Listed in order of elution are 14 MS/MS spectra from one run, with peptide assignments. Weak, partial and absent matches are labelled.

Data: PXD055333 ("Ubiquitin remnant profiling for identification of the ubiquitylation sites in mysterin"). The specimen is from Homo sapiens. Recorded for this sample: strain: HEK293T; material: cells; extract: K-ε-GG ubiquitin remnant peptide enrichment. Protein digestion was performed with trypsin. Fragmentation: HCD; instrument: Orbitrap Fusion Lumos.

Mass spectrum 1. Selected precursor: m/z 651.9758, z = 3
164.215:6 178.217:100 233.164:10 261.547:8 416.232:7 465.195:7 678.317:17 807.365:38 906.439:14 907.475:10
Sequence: IFQK[+114.0429]DGNMVEENPYR (possible)
Annotation:
233.164 a2
678.317 y5
807.365 y6
906.439 y7

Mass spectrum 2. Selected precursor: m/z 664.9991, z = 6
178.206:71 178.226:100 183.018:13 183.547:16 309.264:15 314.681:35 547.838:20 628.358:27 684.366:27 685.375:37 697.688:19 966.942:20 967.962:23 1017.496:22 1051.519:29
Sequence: KAEAAAAAMATPARPGEAEDAAERPLQDEPAAAAGPGK[+114.0429]GR (possible)
Annotation:
314.681 y5^2
628.358 y5
684.366 b8
685.375 y6
1017.496 b22-H2O^2

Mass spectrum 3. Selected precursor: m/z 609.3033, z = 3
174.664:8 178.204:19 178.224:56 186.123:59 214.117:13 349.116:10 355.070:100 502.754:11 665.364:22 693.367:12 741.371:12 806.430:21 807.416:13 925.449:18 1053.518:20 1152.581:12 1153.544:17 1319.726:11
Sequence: NVMSK[+114.0429]VQEMNYIQK (probable)
Annotation:
186.123 a2
214.117 b2
665.364 y5
741.371 y11^2
925.449 y7
1053.518 y8
1152.581 y9

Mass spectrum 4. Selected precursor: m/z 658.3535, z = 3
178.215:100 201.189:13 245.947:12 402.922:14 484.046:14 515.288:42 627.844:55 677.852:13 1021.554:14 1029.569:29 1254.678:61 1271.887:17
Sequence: GIFGSSAVPQPK[+114.0429]ETVVSR (possible)
Annotation:
515.288 y8^2
627.844 y10^2
1029.569 y8
1254.678 y10

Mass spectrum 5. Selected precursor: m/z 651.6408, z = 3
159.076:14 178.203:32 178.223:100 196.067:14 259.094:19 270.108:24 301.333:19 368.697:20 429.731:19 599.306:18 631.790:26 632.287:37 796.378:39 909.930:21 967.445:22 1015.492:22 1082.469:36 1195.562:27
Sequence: ASEVEEILDGNDEK[+114.0429]YK (probable)
Annotation:
159.076 b2
270.108 b3-H2O
796.378 y5
967.445 y7
1082.469 y8
1195.562 y9

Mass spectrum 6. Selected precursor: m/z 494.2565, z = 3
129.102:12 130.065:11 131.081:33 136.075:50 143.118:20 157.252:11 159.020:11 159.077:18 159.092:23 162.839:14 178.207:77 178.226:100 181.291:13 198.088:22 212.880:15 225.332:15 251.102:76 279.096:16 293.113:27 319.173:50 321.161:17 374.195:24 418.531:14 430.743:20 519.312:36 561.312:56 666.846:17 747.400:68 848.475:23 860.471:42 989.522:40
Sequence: GTGLYELWK[+114.0429]SGR (confident)
Annotation:
131.081 a2
136.075 imm. Y
159.077 b2
159.092 imm. W
198.088 b3-H2O
293.113 int. YE
319.173 y3
374.195 y5^2
430.743 y6^2
561.312 y4
747.400 y5
860.471 y6
989.522 y7

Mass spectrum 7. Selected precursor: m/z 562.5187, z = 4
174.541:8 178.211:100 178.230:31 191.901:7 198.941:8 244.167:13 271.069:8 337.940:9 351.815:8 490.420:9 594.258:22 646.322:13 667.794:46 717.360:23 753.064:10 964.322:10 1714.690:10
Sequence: K[+114.0429]C[+57.0215]C[+57.0215]NHPYLFPVAAMEAPK (probable)
Annotation:
244.167 y2
594.258 b8^2
646.322 y6
667.794 b9^2
717.360 y7

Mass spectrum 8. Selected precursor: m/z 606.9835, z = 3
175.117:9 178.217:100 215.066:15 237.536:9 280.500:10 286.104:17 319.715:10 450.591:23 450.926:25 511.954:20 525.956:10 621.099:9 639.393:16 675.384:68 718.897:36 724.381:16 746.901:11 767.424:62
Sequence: [+42.0106]-GDAPSPEEK[+114.0429]LHLITR (probable)
Annotation:
175.117 y1
215.066 b2
286.104 b3
511.954 y12^3
639.393 y5
675.384 y10^2
718.897 y11^2
767.424 y12^2

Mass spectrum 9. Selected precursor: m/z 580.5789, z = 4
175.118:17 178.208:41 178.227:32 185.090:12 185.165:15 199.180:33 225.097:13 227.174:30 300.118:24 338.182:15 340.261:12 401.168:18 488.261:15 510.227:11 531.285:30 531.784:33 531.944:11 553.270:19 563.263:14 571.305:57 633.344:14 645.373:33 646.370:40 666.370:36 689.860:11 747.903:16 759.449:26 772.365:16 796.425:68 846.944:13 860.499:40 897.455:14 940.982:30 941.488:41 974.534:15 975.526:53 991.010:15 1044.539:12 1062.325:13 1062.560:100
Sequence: LLIVSTTPYSEKDTK[+114.0429]QILR (possible) or LLIVSTTPYSEK[+114.0429]DTKQILR (unlikely)
Annotation for the leading candidate:
175.118 y1
199.180 a2
227.174 b2
340.261 b3
531.285 y12^3
666.370 y10^2
747.903 y11^2
796.425 y12^2
846.944 y13^2
940.982 y15^2
941.488 y15^2 M+1

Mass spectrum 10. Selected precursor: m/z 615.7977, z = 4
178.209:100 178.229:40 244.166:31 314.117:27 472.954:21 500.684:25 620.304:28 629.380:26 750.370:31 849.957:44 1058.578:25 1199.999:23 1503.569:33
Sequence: EAMEDGEIDGNK[+114.0429]VTLDWAKPK (possible)
Annotation:
244.166 y2
314.117 b3-H2O
629.380 y5
849.957 y14^2

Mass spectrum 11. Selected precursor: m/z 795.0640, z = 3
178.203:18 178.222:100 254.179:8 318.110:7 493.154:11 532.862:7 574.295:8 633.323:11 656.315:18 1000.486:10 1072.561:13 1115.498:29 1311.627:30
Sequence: ASEVLK[+114.0429]SSGVPVDGFYTEEVR (possible)
Annotation:
633.323 y5
656.315 y11^2
1000.486 y8
1072.561 b10
1115.498 y9
1311.627 y11

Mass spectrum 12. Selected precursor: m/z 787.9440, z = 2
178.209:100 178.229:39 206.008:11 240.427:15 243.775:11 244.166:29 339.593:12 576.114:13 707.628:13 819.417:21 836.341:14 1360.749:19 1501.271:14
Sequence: TLSLVK[+114.0429]ELDAFPK (probable)
Annotation:
244.166 y2
819.417 y7
1360.749 y11

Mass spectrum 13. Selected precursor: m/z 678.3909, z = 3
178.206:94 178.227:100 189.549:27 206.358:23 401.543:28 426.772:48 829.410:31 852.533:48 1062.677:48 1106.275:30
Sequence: SK[+114.0429]IGC[+57.0215]PLTPLPPVSIAIR (possible)
Annotation:
426.772 y8^2
852.533 y8
1062.677 y10

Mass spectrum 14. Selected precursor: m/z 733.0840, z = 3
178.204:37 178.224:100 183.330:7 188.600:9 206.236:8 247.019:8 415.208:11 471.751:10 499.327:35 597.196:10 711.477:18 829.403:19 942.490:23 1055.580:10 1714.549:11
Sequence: K[+114.0429]NC[+57.0215]VNVLITTTQLVPALAK (probable)
Annotation:
415.208 b6^2
471.751 b7^2
499.327 y5
711.477 y7
829.403 b6
942.490 b7
1055.580 b8